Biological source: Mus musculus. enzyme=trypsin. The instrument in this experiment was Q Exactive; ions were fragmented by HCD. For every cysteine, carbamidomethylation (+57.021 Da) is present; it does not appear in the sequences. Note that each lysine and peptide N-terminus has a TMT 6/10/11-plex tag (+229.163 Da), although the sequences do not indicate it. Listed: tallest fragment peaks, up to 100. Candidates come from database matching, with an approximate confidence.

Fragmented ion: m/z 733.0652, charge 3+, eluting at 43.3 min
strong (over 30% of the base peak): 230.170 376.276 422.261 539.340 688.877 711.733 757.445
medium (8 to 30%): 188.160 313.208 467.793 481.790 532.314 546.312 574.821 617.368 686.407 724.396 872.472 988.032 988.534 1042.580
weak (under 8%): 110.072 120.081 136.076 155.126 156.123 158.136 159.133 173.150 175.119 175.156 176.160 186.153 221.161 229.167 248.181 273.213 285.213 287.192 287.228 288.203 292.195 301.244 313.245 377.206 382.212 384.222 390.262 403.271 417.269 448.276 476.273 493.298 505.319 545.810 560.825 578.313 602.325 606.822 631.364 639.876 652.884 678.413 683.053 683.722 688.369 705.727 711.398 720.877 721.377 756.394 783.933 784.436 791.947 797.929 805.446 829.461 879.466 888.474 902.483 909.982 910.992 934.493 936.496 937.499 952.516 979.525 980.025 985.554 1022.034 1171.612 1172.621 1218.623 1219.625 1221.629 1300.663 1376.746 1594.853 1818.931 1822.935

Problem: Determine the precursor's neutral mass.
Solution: Computed: 2196.174 Da. Method: (m/z − 1.00728) × 3.

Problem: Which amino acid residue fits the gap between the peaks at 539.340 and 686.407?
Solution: With a residue mass of 147.068, phenylalanine (F) matches the gap of 147.067.

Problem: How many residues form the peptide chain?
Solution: The peptide is 12 residues long.

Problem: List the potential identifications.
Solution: M[Oxidation]YKEEGLN[Deamidated]AFYK
ID confidence: 99%

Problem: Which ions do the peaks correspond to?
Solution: whole tag 230.170 | precursor-64(3+) 711.733 | y4 757.445 | y1 376.276 | y2 539.340 | y3 686.407 | y5 872.472 | y7 1042.580 | F immonium 120.081 | y11(2+) 910.992 | Y immonium 136.076 | b8-64 1376.746 | b8(2+) isotope 721.377 | b8(2+) 720.877 | b2-64 476.273 | y8 isotope 1172.621 | y10(2+) 829.461 | y8 1171.612 | y9 1300.663 | b9(2+) 756.394 | y6 985.554 | y11-17(2+) 902.483 | b1 377.206 | b5(2+) 578.313 | b6(2+) 606.822 | b10-64 1594.853

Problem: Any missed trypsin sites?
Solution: 1: after K3.

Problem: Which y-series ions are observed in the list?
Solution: y1, y2, y3, y4, y5, y6, y7, y8, y9, y10 and y11.

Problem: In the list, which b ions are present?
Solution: b1, b5, b6, b8 and b9.

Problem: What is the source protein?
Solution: Solute carrier family 25 member 3 (Slc25a3, Q8VEM8), residues 202 to 213.